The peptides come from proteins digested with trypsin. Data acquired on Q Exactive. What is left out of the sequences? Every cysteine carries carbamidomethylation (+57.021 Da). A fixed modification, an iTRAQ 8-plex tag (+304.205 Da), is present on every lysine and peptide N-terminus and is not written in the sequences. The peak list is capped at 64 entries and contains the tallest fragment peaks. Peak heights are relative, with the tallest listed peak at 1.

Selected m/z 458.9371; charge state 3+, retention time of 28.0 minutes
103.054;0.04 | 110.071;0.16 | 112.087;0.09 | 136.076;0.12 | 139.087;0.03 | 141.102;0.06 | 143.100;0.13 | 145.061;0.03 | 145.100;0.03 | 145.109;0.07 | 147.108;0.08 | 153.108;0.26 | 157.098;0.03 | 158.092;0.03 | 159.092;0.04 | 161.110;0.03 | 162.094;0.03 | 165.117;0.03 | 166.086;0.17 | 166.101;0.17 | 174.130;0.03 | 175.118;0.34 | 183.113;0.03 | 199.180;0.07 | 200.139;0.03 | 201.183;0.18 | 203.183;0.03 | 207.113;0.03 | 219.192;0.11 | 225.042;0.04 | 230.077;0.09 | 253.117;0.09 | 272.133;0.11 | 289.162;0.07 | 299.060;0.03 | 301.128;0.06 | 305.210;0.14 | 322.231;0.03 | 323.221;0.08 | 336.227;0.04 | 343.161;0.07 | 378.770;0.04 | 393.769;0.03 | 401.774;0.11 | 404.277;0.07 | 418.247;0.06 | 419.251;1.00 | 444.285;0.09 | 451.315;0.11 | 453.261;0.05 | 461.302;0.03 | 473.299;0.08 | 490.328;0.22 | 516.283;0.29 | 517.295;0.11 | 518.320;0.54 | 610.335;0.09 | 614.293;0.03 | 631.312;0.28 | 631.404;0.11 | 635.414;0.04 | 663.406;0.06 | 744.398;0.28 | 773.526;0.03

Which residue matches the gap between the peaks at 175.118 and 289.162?
Observed difference: 114.044. Matching residue: asparagine (N). Residue mass: 114.043.

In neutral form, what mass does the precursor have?
1373.789 Da; that is (m/z − 1.00728) times 3.

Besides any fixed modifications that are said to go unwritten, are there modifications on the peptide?
No, none.

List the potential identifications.
NVLIDNINR (confidence 0.99)

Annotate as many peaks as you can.
112.087 = immonium R-NH3, 158.092 = y1-NH3, 175.118 = y1, 230.077 = int(DN), 272.133 = y2-NH3, 289.162 = y2, 305.210 = tag ion, 343.161 = int(IDN), 419.251 = b1, 453.261 = p-NH3^3+, 490.328 = a2, 516.283 = y4, 518.320 = b2, 614.293 = y5-NH3, 631.312 = y5, 631.404 = b3, 744.398 = y6

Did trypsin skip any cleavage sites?
No.

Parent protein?
Eukaryotic translation initiation factor 2 subunit 1 (X2IW00), residues 174 to 182.

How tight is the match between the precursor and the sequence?
The expected m/z is 458.9384, making the error -2.8 ppm.

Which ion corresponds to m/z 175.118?
m/z 175.118 is labelled y1, which refers to the last residue (R), charge 1+.